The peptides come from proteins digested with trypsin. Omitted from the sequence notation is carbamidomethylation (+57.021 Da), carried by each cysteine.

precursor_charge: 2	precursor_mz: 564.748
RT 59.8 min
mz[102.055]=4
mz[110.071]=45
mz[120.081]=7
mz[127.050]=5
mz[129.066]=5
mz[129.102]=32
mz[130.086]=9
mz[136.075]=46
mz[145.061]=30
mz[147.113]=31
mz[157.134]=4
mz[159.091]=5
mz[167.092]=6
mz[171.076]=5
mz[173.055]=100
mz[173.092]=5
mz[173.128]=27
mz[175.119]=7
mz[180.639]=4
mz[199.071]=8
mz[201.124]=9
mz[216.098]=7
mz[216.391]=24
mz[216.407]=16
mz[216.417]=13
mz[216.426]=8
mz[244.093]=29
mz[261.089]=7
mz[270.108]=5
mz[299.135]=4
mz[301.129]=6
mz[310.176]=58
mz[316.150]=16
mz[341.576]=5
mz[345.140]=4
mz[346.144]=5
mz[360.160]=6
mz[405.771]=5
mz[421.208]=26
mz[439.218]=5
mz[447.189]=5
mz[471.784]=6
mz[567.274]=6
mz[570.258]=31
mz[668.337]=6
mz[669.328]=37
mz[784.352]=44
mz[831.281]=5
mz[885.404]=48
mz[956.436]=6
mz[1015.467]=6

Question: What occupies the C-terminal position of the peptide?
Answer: Residue: lysine (K).

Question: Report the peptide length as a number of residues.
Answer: Length: 10 residues.

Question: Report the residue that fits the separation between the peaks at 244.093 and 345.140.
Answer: The spacing of 101.047 matches threonine (T), whose residue mass is 101.048.

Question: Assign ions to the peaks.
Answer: y1 +K = 147.11; y2 +Y = 310.18; y3 +E = 439.22; y4 +M = 570.26; y5 +V = 669.33; y6 +D = 784.35; y7 +T = 885.40; y8 +A = 956.44; b2 +DG = 173.06; b3 +A = 244.09; b4 +T = 345.14; y1-H2O = 129.10; y1-NH3 = 130.09; y3-H2O = 421.21; a2 = 145.06; a3 = 216.10; int. GA = 129.07; int. AT = 173.09; int. ME = 261.09; int. TDV = 316.15; int. DVM = 346.14; int. VME = 360.16; int. TDVM = 447.19; E immonium = 102.06; Y immonium = 136.08

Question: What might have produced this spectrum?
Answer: DGATDVMEYK
Confidence in the match: 99%
Competing matches: none close

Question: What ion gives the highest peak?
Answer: The ion observed at m/z 173.055 is b2. It represents the first 2 residues (DG), charge 1+.

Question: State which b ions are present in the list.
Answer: b2, b3 and b4.

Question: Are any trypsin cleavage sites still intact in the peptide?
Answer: No, none.